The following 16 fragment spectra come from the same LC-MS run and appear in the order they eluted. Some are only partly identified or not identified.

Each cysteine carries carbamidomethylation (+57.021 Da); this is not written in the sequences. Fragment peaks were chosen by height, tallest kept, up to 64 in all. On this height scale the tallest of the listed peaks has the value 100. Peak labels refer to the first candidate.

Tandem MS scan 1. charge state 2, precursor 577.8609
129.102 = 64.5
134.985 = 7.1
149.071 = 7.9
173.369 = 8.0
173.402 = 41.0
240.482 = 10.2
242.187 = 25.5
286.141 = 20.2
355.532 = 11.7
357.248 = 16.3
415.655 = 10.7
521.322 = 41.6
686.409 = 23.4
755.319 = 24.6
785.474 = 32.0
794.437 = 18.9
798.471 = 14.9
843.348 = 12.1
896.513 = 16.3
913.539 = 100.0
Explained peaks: 357.248 y3 | 686.409 y6 | 785.474 y7 | 913.539 y8 | 521.322 y9++ | 242.187 b2 | 798.471 b7 | 129.102 y1-H2O | 896.513 y8-NH3
Sequence: IKQVITDLPK (prob. 99%)

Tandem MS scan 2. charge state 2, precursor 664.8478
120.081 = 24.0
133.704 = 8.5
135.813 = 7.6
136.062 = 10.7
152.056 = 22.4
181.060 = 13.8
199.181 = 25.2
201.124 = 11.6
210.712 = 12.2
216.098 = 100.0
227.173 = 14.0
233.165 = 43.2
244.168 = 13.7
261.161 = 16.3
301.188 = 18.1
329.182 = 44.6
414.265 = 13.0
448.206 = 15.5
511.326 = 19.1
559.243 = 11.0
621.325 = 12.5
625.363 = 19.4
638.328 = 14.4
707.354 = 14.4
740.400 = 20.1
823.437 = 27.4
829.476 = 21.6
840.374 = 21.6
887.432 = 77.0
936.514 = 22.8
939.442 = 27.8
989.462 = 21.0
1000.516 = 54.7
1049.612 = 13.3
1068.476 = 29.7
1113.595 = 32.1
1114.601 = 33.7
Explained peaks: 244.168 y2 | 301.188 y3 | 414.265 y4 | 511.326 y5 | 625.363 y6 | 740.400 y7 | 887.432 y8 | 1000.516 y9 | 1113.595 y10 | 621.325 y11++ | 216.098 b2 | 329.182 b3 | 823.437 y8-CH4SO | 936.514 y9-CH4SO | 1114.601 y10 M+1
Sequence: SQLIM(+15.99)DNPLGPK (prob. 99%)

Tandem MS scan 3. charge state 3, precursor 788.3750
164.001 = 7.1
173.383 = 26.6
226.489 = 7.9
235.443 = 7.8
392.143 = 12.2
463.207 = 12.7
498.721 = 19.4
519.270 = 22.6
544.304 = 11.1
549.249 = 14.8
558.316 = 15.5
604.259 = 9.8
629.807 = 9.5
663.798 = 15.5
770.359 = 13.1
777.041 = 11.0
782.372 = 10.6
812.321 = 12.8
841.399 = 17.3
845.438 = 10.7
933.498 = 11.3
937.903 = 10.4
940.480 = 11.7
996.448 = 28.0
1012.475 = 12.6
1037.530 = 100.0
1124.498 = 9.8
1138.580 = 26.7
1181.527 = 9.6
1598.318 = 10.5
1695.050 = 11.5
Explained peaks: 841.399 y7 | 940.480 y8 | 1037.530 y9 | 519.270 y9++ | 1138.580 y10 | 812.321 b7 | 463.207 b8++ | 996.448 b9 | 498.721 b9++ | 549.249 b10++ | 663.798 b12++ | 782.372 p-H2O+++
Sequence: HHYGMADLATQTPVSDSTIYR (prob. 90%)

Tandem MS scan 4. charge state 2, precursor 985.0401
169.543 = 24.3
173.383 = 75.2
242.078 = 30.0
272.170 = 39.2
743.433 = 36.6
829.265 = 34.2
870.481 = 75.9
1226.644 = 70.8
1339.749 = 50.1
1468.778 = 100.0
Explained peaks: 272.170 y2 | 870.481 y9 | 1226.644 y12 | 1339.749 y13 | 1468.778 y14 | 743.433 b7
Sequence: TASKLELNELGASGVLNPR (prob. 90%)

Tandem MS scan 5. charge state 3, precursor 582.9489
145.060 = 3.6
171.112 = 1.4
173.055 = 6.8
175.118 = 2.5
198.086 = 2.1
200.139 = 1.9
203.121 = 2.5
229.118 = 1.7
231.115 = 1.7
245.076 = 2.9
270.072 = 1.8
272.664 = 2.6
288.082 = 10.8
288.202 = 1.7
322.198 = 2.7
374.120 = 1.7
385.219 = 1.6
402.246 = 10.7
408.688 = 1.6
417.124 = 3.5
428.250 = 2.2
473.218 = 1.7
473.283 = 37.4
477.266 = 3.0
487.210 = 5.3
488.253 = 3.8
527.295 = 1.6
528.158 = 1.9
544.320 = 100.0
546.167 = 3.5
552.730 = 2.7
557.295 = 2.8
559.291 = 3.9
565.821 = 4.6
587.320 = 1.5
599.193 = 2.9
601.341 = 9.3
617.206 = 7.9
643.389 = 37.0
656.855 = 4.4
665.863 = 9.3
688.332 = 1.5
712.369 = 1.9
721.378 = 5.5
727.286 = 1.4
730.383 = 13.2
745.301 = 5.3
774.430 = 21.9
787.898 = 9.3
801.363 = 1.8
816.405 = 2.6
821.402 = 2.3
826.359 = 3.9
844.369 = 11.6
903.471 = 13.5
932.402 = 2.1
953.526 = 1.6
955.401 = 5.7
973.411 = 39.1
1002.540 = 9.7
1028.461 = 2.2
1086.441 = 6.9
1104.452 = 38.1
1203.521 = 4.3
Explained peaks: 175.118 y1 | 288.202 y2 | 402.246 y3 | 473.283 y4 | 544.320 y5 | 272.664 y5++ | 643.389 y6 | 322.198 y6++ | 774.430 y7 | 903.471 y8 | 1002.540 y9 | 565.821 y10++ | 601.341 y11++ | 665.863 y12++ | 730.383 y13++ | 787.898 y14++ | 816.405 y15++ | 173.055 b2 | 288.082 b3 | 417.124 b4 | 546.167 b5 | 617.206 b6 | 745.301 b7 | 844.369 b8 | 973.411 b9 | 487.210 b9++ | 1104.452 b10 | 552.730 b10++ | 1203.521 b11 | 385.219 y3-NH3 | 527.295 y5-NH3 | 656.855 y12-H2O++ | 721.378 y13-H2O++ | 270.072 b3-H2O | 528.158 b5-H2O | 599.193 b6-H2O | 727.286 b7-H2O | 826.359 b8-H2O | 955.401 b9-H2O | 1086.441 b10-H2O | 145.060 a2 | 171.112 internal-VA | 200.139 internal-AK | 203.121 internal-MV-CO | 229.118 internal-VE | 231.115 internal-MV | 245.076 internal-DE | 374.120 internal-DEE | 428.250 internal-EAKV | 488.253 internal-KVEM
Sequence: DGDEEAKVEMVAANLR (prob. 99%)

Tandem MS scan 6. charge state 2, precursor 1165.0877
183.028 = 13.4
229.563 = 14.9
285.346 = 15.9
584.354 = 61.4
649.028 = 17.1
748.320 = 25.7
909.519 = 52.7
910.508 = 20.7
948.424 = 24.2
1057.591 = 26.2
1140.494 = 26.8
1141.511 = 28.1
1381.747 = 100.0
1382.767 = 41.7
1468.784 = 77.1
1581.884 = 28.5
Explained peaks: 584.354 y5 | 909.519 y8 | 1381.747 y12 | 1468.784 y13 | 1581.884 y14 | 748.320 b6 | 948.424 b8
Sequence: FVDEQEISPEVFPIDPALQR (prob. 90%)

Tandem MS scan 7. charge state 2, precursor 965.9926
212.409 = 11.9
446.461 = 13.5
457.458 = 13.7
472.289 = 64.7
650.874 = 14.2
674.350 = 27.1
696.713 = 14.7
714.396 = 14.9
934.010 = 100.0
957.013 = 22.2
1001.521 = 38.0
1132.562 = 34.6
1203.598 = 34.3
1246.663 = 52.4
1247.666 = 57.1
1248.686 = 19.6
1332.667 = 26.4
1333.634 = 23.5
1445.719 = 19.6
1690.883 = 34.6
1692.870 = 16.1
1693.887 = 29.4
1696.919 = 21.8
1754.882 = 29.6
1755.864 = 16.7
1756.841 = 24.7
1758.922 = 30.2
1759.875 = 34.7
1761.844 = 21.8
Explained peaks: 472.289 y4 | 674.350 y6 | 1001.521 y9 | 1132.562 y10 | 1203.598 y11 | 1332.667 y12 | 1445.719 y13 | 1756.841 b17
Sequence: GVVETIEAMDLVSDPSIR (prob. 90%)

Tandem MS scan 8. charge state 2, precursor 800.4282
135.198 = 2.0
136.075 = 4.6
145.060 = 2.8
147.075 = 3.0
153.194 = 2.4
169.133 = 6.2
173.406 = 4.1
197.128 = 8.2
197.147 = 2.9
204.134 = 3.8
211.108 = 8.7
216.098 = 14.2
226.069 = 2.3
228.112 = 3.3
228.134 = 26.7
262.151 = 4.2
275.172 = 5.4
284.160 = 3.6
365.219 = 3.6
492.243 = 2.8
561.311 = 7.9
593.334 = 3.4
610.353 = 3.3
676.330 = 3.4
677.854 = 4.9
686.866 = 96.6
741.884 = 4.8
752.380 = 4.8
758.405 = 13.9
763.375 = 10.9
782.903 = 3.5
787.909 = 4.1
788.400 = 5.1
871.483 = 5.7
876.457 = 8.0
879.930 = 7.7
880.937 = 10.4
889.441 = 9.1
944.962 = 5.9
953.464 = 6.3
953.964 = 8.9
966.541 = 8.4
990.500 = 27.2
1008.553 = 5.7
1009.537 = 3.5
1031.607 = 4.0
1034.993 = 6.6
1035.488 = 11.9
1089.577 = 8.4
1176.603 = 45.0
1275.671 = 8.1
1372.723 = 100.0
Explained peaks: 262.151 y2 | 561.311 y4 | 763.375 y6 | 876.457 y7 | 990.500 y8 | 1089.577 y9 | 1176.603 y10 | 1275.671 y11 | 1372.723 y12 | 686.866 y12++ | 228.134 b2 | 610.353 b6 | 677.854 y12-H2O++ | 741.884 y13-H2O++ | 211.108 b2-NH3 | 593.334 b6-NH3 | 169.133 internal-PV-CO | 197.128 internal-PV | 284.160 internal-PVS
Sequence: VQPVSVNLSDWISR (prob. 99%)

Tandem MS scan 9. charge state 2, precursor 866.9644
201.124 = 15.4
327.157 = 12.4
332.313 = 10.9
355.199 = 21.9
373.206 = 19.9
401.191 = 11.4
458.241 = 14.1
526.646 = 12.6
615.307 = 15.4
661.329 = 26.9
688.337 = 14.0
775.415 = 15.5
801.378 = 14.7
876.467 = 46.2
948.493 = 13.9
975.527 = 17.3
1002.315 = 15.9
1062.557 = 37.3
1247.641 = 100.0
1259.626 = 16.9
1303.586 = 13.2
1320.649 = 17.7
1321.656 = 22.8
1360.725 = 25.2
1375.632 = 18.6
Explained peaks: 876.467 y7 | 975.527 y8 | 1062.557 y9 | 1247.641 y11 | 1360.725 y12 | 201.124 b2 | 373.206 b4 | 355.199 b4-H2O
Sequence: SLATLGQSVWLDSISR (prob. 90%)

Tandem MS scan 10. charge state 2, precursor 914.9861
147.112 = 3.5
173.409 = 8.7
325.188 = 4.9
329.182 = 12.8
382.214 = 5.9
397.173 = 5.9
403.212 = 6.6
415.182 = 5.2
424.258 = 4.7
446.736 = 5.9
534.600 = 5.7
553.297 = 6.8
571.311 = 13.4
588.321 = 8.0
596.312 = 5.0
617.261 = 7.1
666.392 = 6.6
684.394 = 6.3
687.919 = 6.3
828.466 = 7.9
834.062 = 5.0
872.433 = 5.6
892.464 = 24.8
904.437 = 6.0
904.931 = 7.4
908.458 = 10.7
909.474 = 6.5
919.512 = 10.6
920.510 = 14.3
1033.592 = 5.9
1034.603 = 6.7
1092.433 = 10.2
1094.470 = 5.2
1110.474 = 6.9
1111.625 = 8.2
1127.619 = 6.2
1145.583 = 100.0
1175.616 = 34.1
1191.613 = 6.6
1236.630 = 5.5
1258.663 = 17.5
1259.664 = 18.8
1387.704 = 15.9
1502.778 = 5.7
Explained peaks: 403.212 y3 | 1145.583 y11 | 1258.663 y12 | 1387.704 y13 | 329.182 b4 | 571.311 b6 | 684.394 b7 | 424.258 b5-H2O | 553.297 b6-H2O | 1259.664 y12 M+1
Sequence: TGVALELPSGTMGLVMPR (prob. 90%)

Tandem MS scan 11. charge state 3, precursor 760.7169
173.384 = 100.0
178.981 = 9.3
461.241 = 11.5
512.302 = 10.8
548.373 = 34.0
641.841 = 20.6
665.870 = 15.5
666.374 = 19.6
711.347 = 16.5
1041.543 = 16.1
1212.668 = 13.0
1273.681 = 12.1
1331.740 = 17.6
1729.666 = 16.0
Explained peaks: 461.241 y5 | 711.347 y7 | 1041.543 b10
Sequence: DLSELGVEVVLSEQAYSAGTGR (prob. 60%)

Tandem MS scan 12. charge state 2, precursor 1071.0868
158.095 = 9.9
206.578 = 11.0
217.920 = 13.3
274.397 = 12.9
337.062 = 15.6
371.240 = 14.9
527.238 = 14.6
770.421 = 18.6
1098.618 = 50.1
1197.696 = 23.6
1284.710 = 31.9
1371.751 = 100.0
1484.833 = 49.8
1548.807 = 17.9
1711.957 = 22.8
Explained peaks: 371.240 y3 | 1098.618 y10 | 1197.696 y11 | 1284.710 y12 | 1371.751 y13 | 1484.833 y14 | 1711.957 y16 | 770.421 b7 | 158.095 y1-NH3
Sequence: LGCVNLISSVGTDLVIEPVR (prob. 90%)

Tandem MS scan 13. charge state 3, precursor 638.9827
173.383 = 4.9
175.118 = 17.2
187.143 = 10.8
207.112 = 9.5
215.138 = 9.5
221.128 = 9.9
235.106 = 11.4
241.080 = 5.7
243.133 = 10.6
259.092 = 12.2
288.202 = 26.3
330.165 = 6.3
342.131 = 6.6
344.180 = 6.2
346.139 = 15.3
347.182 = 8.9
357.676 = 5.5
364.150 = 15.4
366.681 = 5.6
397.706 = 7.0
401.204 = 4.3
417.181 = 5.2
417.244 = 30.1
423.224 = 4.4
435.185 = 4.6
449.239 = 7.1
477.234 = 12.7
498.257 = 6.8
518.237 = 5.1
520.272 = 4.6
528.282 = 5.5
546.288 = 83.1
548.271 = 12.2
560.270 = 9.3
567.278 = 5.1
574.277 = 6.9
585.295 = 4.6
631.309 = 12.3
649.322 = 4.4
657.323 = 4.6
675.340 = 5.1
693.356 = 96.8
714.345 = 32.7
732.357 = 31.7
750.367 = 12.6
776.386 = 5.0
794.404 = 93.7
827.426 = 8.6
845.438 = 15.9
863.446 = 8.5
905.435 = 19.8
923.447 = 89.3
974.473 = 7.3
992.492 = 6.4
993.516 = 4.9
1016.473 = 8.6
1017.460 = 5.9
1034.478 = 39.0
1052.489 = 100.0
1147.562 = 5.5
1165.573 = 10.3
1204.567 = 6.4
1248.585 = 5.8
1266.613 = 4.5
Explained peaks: 175.118 y1 | 288.202 y2 | 417.244 y3 | 546.288 y4 | 693.356 y5 | 347.182 y5++ | 794.404 y6 | 397.706 y6++ | 923.447 y7 | 1052.489 y8 | 1165.573 y9 | 1266.613 y10 | 235.106 b2 | 364.150 b3 | 477.234 b4 | 548.271 b5 | 649.322 b6 | 750.367 b7 | 863.446 b8 | 992.492 b9 | 528.282 y4-H2O | 675.340 y5-H2O | 905.435 y7-H2O | 1034.478 y8-H2O | 518.237 y8-NH3++ | 1147.562 y9-H2O | 346.139 b3-H2O | 631.309 b6-H2O | 732.357 b7-H2O | 845.438 b8-H2O | 974.473 b9-H2O | 1204.567 b11-H2O | 207.112 a2 | 449.239 a4 | 520.272 a5 | 187.143 internal-TI-CO | 215.138 internal-TI | 241.080 internal-EE-H2O | 243.133 internal-EI | 259.092 internal-EE | 330.165 internal-SEI | 344.180 internal-TIE | 401.204 internal-SEIA
Sequence: FSEIATTIEETFEEIR (prob. 99%)

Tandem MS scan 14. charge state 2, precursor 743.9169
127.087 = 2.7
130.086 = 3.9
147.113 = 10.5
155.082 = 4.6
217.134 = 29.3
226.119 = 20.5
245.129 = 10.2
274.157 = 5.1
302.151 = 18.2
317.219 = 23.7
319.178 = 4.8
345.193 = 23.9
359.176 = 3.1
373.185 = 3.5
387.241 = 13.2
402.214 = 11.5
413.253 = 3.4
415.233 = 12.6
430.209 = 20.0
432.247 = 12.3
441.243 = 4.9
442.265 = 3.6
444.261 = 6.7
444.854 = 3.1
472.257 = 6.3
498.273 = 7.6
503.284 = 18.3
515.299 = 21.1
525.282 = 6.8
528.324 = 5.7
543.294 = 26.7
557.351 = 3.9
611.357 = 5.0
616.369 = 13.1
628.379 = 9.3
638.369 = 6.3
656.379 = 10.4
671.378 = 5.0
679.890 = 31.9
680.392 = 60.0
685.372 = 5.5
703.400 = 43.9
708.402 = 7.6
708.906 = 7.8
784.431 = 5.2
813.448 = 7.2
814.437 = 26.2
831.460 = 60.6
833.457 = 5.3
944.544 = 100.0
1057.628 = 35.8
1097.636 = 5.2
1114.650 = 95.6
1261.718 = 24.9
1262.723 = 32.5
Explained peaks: 147.113 y1 | 317.219 y3 | 432.247 y4 | 503.284 y5 | 616.369 y6 | 703.400 y7 | 831.460 y8 | 944.544 y9 | 1057.628 y10 | 1114.650 y11 | 1261.718 y12 | 679.890 y13++ | 708.402 y14++ | 226.119 b3 | 373.185 b4 | 430.209 b5 | 543.294 b6 | 656.379 b7 | 784.431 b8 | 130.086 y1-NH3 | 813.448 y8-H2O | 814.437 y8-NH3 | 671.378 y13-NH3++ | 525.282 b6-H2O | 638.369 b7-H2O | 345.193 a4 | 402.214 a5 | 515.299 a6 | 628.379 a7 | 127.087 internal-GP-CO | 155.082 internal-GP | 217.134 internal-PF-CO | 245.129 internal-PF | 302.151 internal-GPF | 415.233 internal-PFGL | 442.265 internal-LLQS | 528.324 internal-PFGLL | 708.906 y14++ M+1 | 1262.723 y12 M+1
Sequence: AGPFGLLQSLADGIK (prob. 99%)

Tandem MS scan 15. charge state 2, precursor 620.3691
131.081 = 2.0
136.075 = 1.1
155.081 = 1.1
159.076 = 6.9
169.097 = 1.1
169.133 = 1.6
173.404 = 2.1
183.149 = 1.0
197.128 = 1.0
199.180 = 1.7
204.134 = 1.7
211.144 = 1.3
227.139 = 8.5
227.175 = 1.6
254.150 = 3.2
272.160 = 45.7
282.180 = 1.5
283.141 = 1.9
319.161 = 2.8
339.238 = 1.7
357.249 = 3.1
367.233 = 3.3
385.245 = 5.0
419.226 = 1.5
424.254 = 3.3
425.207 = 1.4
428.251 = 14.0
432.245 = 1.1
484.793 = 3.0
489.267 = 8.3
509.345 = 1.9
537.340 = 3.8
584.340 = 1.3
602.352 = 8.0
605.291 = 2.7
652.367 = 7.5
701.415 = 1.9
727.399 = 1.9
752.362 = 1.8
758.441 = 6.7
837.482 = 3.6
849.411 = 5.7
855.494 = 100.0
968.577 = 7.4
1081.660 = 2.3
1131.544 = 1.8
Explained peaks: 204.134 y2 | 319.161 y3 | 432.245 y4 | 489.267 y5 | 602.352 y6 | 701.415 y7 | 758.441 y8 | 855.494 y9 | 428.251 y9++ | 968.577 y10 | 484.793 y10++ | 1081.660 y11 | 159.076 b2 | 272.160 b3 | 385.245 b4 | 584.340 y6-H2O | 837.482 y9-H2O | 254.150 b3-H2O | 367.233 b4-H2O | 131.081 a2 | 357.249 a4 | 155.081 internal-PG | 183.149 internal-LP-CO | 199.180 internal-LL-CO | 211.144 internal-LP | 227.175 internal-LL | 424.254 internal-PGVIG | 537.340 internal-PGVIGI
Sequence: SALLPGVIGIDGK (prob. 99%)

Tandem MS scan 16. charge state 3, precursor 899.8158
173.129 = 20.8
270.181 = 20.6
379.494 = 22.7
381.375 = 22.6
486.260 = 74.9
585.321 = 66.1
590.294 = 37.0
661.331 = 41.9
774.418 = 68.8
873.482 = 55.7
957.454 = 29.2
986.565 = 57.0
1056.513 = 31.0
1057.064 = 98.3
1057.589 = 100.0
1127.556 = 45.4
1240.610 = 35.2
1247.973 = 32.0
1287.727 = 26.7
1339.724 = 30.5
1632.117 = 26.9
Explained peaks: 590.294 y5 | 661.331 y6 | 774.418 y7 | 873.482 y8 | 986.565 y9 | 1057.589 y10 | 1287.727 y12 | 1057.064 y21++ | 486.260 b5 | 585.321 b6 | 1339.724 b14 | 270.181 internal-VVA
Sequence: TDVVAVPAMGVVAEAMVALVLANEATR (prob. 90%)

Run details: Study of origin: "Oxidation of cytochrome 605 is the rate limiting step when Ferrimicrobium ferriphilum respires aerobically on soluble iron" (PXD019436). Organism: Ferrimicrobium acidiphilum DSM 19497. Sample conditions: strain: DSM 19497; material: cells. Digestion: trypsin. The instrument in this experiment was Orbitrap Fusion; ions were fragmented by HCD.